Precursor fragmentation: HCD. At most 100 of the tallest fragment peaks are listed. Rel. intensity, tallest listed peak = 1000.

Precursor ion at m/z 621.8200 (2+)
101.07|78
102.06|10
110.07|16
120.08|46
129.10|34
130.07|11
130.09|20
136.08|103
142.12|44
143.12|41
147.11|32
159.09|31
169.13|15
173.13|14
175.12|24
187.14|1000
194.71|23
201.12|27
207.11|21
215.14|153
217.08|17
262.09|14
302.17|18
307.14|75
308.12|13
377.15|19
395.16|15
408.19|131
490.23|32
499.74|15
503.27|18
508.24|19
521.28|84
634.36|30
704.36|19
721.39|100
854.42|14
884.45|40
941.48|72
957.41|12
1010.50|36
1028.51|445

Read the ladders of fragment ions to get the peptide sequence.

The precursor has m/z 621.8200 and charge 2+, which gives a neutral mass of 1241.625 Da.

y-ion series, C-terminus onward, starting at 19.018 (water plus a proton):
y1 147.11: +128.09 = K
y2 307.14: +160.03 = C(+57.02)
y3 408.19: +101.05 = T
y4 521.28: +113.09 = L/I
y5 634.36: +113.08 = L/I
y6 721.39: +87.03 = S
y7 884.45: +163.06 = Y
y8 941.48: +57.03 = G
y9 1028.51: +87.03 = S
From the end of the y ladder to the whole peptide (MH+): 214.12 = maybe L/I + T; order not shown

With a proton (1.007) as the starting point, the b ladder from the N-terminus reads:
b2 215.14: +214.13 = maybe L/I + T; order not shown
b3 302.17: +87.03 = S

These singly charged ions give only part of the sequence: [214.13 Da]SGYSLLTC(+57.02)K. I and L are not distinguished.

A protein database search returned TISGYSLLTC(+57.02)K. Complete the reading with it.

The gap of 214.13 is TI, calculated 214.132.
Calculated mass 1241.633 Da; observed 1241.625 Da.

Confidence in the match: 0.90
Annotation:
y1-H2O	129.10
y1-NH3	130.09
imm(Y)	136.08
y1	147.11
internal IS-CO	173.13
a2	187.14
internal IS	201.12
b2	215.14
internal TC(+57.02)	262.09
b3	302.17
y2	307.14
internal SGY	308.12
internal SGYS	395.16
y3	408.19
y4-H2O	503.27
y4	521.28
y5	634.36
b7-H2O	704.36
y6	721.39
y7	884.45
y8	941.48
y9-H2O	1010.50
y9	1028.51